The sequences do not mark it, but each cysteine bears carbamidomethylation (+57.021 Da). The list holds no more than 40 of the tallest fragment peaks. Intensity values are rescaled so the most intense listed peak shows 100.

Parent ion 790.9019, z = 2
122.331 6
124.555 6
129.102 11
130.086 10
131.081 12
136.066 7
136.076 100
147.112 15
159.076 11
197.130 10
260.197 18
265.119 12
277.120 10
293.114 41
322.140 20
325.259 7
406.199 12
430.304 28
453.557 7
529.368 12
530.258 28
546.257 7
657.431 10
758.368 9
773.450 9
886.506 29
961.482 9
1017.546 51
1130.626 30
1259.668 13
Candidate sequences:
1. SAYELMNDQVGLLK | 99%
Mods: none
Elemental formula: C69H113N17O23S
Precursor mass error: -1.5 ppm
Matched intensity: 80%
Bond coverage: 10 of 13
Precursor neutral mass: 1579.789 Da
Stretches of unproven order: S1-A2, N7-D8, G11-L12
Labelled peaks: 129.102 -> y_1-H2O | 130.086 -> y_1-NH3 | 131.081 -> a_2 | 136.076 -> imm Y | 147.112 -> y_1 | 159.076 -> b_2 | 260.197 -> y_2 | 265.119 -> int. YE-CO | 293.114 -> int. YE | 322.140 -> b_3 | 406.199 -> int. YEL | 430.304 -> y_4 | 529.368 -> y_5 | 546.257 -> b_5-H2O | 657.431 -> y_6 | 886.506 -> y_8 | 1017.546 -> y_9 | 1130.626 -> y_10 | 1259.668 -> y_11

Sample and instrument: Proteins were proteolysed with trypsin. The mass spectrometer used was Q Exactive HF, with HCD as the fragmentation method.